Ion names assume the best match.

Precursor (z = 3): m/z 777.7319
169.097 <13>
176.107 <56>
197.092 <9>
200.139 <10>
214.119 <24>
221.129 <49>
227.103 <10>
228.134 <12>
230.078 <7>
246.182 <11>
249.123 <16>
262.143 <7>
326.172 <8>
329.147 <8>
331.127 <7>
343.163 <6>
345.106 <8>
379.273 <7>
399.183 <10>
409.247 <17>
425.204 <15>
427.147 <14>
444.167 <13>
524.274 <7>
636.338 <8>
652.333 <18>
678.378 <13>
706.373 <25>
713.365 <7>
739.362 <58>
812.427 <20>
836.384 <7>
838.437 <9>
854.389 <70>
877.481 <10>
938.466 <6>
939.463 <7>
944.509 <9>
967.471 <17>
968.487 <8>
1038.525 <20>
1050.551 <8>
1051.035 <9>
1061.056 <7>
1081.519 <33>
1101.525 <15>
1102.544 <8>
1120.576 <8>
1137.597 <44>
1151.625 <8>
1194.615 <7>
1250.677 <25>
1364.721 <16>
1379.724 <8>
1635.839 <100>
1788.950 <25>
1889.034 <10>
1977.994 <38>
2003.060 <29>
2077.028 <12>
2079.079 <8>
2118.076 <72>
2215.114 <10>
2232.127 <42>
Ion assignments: 197.092 b2-17 | 200.139 internal-LN-28 | 214.119 b2 | 227.103 internal-PE | 228.134 internal-LN | 230.078 internal-ND | 246.182 y2 | 326.172 internal-PEV | 329.147 b3 | 331.127 internal-DSGA | 343.163 internal-NLD | 345.106 internal-NDD | 409.247 y3 | 427.147 b4-17 | 444.167 b4 | 524.274 y4 | 652.333 y6 | 739.362 y7 | 812.427 b7 | 836.384 y8-18 | 838.437 y15(2+) | 854.389 y8 | 944.509 y17(2+) | 967.471 y9 | 1038.525 b9 | 1050.551 y19-18(2+) | 1051.035 y19-17(2+) | 1081.519 y10 | 1120.576 b10-17 | 1137.597 b10 | 1194.615 y11 | 1250.677 b11 | 1364.721 b12 | 1788.950 y16 | 2003.060 y18 | 2118.076 y19 | 2215.114 y20-17 | 2232.127 y20
Proposed sequence: VNDDVLRPEVLNLDSGADYVK
Confidence: high, 99%
Competing matches: none found
Share of listed intensity explained: 61%; Bonds covered: 17 of 20; Residues whose order the peaks leave open: P8-E9, G16-A17, V20-K21

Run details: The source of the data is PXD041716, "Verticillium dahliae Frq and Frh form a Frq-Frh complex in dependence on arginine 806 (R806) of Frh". The sample analysed here came from Verticillium dahliae JR2. Conditions of this sample: strain: JR2; material: mycelium; medium: simulated xylem medium; time: 2 days; extract: GFP pull-down eluate. Enzyme used for proteolysis: trypsin. The mass spectrometer used for acquisition was Q Exactive HF. Note that fragments of known charge are reported as if singly charged.